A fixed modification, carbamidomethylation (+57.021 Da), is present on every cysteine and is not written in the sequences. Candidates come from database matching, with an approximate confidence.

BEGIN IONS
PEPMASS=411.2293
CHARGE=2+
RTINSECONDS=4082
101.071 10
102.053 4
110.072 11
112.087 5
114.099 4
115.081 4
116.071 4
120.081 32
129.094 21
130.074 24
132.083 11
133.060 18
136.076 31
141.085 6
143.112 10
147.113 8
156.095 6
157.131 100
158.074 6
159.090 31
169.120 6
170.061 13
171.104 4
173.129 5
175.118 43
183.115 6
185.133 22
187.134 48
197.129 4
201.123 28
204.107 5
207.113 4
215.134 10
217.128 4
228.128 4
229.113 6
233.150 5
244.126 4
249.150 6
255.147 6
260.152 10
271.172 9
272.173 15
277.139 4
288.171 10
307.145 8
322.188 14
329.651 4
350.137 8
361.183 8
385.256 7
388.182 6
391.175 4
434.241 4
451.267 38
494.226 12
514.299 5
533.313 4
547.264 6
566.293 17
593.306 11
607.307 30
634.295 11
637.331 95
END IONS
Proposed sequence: LTADVFR, unlikely; alternatively ALADYIR, unlikely; alternatively IAIDSFR, unlikely
More than one peptide fits the precursor and some of the fragments.
Identified fragments for the first candidate:
y1 175.118
y2 322.188
b2-H2O 197.129
imm R-NH3 112.087
imm F 120.081

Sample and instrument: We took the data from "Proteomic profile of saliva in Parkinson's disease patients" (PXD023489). The sample originates from Homo sapiens. Digestion of the proteins employed trypsin. Tandem mass spectra were obtained on Q Exactive.